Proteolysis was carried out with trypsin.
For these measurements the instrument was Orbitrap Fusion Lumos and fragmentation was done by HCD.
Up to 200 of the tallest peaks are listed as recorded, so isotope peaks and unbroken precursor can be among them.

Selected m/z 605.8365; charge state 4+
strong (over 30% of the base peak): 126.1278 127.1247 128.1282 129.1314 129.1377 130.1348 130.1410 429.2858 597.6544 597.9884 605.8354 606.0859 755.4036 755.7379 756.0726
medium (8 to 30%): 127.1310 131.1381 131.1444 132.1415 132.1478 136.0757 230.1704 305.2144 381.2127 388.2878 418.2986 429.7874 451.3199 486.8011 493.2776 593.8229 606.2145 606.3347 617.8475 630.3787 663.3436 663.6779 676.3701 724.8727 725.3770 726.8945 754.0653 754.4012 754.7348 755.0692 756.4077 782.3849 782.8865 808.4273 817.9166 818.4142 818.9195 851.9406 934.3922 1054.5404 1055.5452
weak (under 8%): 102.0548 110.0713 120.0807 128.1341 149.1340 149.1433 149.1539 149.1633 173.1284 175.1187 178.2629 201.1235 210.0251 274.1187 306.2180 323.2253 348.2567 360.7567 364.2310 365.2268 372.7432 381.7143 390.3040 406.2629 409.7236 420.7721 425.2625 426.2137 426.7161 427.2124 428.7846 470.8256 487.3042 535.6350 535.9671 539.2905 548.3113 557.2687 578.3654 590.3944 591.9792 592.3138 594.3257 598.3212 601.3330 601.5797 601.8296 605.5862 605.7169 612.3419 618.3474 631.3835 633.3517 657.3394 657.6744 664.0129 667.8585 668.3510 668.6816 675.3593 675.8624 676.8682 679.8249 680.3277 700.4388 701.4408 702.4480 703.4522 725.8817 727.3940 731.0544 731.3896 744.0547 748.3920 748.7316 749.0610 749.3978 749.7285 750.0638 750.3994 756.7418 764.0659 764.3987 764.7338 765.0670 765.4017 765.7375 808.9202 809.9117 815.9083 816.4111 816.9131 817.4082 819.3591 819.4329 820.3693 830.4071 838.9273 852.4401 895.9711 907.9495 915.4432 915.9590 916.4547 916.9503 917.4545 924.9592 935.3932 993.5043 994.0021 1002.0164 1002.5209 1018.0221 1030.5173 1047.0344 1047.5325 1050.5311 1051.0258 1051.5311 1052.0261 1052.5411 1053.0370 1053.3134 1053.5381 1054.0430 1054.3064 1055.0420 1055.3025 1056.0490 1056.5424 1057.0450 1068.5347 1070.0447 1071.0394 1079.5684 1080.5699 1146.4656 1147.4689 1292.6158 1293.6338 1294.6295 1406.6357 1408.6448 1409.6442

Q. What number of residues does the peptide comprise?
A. It has 15 residues.

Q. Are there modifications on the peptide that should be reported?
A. The answer is yes: a TMTpro tag on the N-terminus and a TMTpro tag on K15.

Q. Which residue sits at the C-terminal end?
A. The residue is lysine (K).

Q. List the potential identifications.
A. (+304.21)-IPDGERVDFDDIHRK(+304.21) 0.99

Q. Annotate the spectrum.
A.
102.0548: imm(E)
110.0713: imm(H)
120.0807: imm(F)
126.1278: reporter
127.1247: reporter
127.1310: reporter
128.1282: reporter
128.1341: reporter
129.1314: reporter
129.1377: reporter
130.1348: reporter
130.1410: reporter
131.1381: reporter
131.1444: reporter
132.1415: reporter
132.1478: reporter
305.2144: cleaved tag
306.2180: cleaved tag iso1
364.2310: y3-NH3++
372.7432: y3++
390.3040: a1
418.2986: b1
420.7721: y4-NH3++
429.2858: y4++
429.7874: y4++ iso1
451.3199: y1
486.8011: y5++
487.3042: y5++ iso1
535.6350: y10+++
535.9671: y10+++ iso1
590.3944: y2-NH3
593.8229: b8++
594.3257: b8++ iso1
597.6544: y12+++
597.9884: y12+++ iso1
598.3212: y12+++ iso2
601.3330: p-H2O++++
601.5797: p-NH3++++
601.8296: p-NH3++++ iso1
605.8354: p++++
606.0859: p++++ iso1
606.3347: p++++ iso2
617.8475: y7++
618.3474: y7++ iso1
630.3787: b3
631.3835: b3 iso1
657.3394: b14+++
657.6744: b14+++ iso1
668.3510: y14+++
668.6816: y14+++ iso1
675.3593: y8++
675.8624: y8++ iso1
724.8727: b10++
725.3770: b10++ iso1
725.8817: b10++ iso2
782.3849: b11++
782.8865: b11++ iso1
830.4071: b12-NH3++
838.9273: b12++
895.9711: y12++
993.5043: y14-NH3++
994.0021: y14-NH3++ iso1
1002.0164: y14++
1002.5209: y14++ iso1

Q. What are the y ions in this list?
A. y1, y3, y4, y5, y7, y8, y10, y12 and y14.